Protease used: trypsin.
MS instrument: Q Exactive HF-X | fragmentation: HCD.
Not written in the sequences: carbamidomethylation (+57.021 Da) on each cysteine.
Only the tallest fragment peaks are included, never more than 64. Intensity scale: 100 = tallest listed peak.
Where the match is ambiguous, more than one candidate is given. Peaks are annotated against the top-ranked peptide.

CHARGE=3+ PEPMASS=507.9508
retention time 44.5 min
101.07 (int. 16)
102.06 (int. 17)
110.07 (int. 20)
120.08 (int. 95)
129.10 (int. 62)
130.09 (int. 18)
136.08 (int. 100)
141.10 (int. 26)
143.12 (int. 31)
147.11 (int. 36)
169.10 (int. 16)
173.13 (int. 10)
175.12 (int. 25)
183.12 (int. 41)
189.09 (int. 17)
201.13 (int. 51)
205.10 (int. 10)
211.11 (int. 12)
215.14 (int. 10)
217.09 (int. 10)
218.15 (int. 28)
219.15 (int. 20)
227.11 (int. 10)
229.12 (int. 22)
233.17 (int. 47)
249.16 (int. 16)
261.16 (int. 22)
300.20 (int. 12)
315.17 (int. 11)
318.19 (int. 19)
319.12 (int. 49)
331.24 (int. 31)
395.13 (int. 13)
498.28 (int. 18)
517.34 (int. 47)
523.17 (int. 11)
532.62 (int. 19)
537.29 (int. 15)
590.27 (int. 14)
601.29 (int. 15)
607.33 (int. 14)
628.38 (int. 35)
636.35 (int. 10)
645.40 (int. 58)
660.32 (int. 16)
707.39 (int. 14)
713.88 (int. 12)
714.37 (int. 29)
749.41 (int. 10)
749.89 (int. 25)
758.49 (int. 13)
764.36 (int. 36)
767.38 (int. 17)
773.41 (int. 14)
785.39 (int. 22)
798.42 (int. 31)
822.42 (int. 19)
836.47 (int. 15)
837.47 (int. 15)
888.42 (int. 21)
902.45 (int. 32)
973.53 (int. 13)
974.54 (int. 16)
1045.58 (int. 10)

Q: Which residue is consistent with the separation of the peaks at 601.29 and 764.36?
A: The difference is 163.07, which corresponds to tyrosine (Y), residue mass 163.06.

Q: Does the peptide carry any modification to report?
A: Yes. Reportable: deamidation on N4.

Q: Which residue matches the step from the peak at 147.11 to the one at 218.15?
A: Gap: 71.04 | Match: alanine (A) | Residue mass: 71.04

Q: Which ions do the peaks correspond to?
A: [(147.11, "y_1"), (218.15, "y_2"), (331.24, "y_3"), (517.34, "y_5"), (645.40, "y_6"), (758.49, "y_7"), (601.29, "b_5"), (764.36, "b_6"), (129.10, "y_1-H2O"), (130.09, "y_1-NH3"), (201.13, "y_2-NH3"), (628.38, "y_6-NH3"), (300.20, "SVL internal"), (315.17, "QSV internal"), (523.17, "DN(deam)EY internal"), (101.07, "immonium Q"), (102.06, "immonium E"), (136.08, "immonium Y")]

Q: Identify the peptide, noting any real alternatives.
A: LKDN(deam)EYIQSVLAK [95%]

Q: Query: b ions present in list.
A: b5 and b6.

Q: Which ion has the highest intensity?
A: The ion observed at m/z 136.08 is immonium Y. It represents the immonium ion of tyrosine.

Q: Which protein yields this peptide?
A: Foldase protein PrsA (prsA, A0AAW8RA13, Carnobacterium divergens), residues 250 to 262.

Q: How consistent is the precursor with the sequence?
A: Computed m/z 507.9435, giving +14.4 ppm error.